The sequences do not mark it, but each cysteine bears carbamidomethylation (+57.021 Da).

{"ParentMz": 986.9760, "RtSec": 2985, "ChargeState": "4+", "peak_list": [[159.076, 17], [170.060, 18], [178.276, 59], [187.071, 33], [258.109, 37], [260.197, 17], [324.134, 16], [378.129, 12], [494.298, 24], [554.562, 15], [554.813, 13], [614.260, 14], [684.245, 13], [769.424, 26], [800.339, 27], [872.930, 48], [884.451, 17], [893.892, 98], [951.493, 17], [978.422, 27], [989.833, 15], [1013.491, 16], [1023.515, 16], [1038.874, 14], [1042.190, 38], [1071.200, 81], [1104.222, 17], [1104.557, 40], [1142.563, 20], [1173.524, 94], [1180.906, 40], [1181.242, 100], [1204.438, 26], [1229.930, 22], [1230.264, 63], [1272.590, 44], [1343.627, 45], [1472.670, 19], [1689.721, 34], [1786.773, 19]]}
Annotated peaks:
y17 2+: 872.930
y30 3+: 1042.190
y31 3+ +S: 1071.200
y32 3+ +V: 1104.222
y33 3+ +D: 1142.563
y34 3+ +D: 1180.906
y35 3+ +F: 1229.930
b2 +DA: 187.071
b3 +A: 258.109
a2: 159.076
internal FDD: 378.129
y32 3+ 13C: 1104.557
y34 3+ 13C: 1181.242
y35 3+ 13C: 1230.264
Putative peptide: DAAFDDVSGTDEGRPDLLVNLPGELESTREAAAMGPTK
Estimated probability: 0.60

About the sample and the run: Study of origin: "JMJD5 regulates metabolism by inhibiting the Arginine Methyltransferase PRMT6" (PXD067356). Species listed for the study: Homo sapiens and Mus musculus. The sample: genotype: JMJD5 wild type. Digestion was done with trypsin. Instrument = Orbitrap Fusion Lumos; fragmentation = HCD.